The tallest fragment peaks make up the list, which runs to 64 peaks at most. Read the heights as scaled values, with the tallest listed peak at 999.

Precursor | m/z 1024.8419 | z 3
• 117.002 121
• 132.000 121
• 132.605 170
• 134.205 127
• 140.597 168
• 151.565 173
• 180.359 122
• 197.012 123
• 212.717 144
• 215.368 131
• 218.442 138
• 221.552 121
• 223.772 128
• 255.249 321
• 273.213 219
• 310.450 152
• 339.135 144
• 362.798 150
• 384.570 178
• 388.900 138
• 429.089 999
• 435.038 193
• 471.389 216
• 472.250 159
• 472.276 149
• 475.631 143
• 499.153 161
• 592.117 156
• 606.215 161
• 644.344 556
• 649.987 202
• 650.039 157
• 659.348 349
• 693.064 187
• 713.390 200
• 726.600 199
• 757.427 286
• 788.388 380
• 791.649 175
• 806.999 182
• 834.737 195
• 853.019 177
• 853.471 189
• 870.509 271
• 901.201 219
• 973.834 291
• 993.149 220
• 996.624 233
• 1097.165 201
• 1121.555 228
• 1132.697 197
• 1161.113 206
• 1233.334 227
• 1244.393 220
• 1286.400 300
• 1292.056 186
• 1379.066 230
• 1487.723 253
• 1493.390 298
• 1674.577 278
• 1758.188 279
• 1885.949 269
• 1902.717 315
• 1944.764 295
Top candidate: (tmt)-AVEDLLAQMSRPEVDAQSDEPNSVSR
How sure: 60%
Lower-ranked matches: none
Neutral mass: 3071.504 Da
Annotation: 273.213 [a1], 644.344 [b4], 659.348 [y6], 713.390 [b11-H2O^2], 757.427 [b5], 788.388 [y7], 870.509 [b6]

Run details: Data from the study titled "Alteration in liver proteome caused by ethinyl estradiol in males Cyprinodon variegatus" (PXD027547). Organism(s): Cyprinodon variegatus. Recorded for this sample: run type: fraction series; material: liver; sex: male; TMT mix: 5 ethinyl estradiol 100 ng/L pools and 5 solvent control (DMSO) pools; time: 7 days exposure. enzyme=trypsin. For these measurements the instrument was LTQ Orbitrap Elite.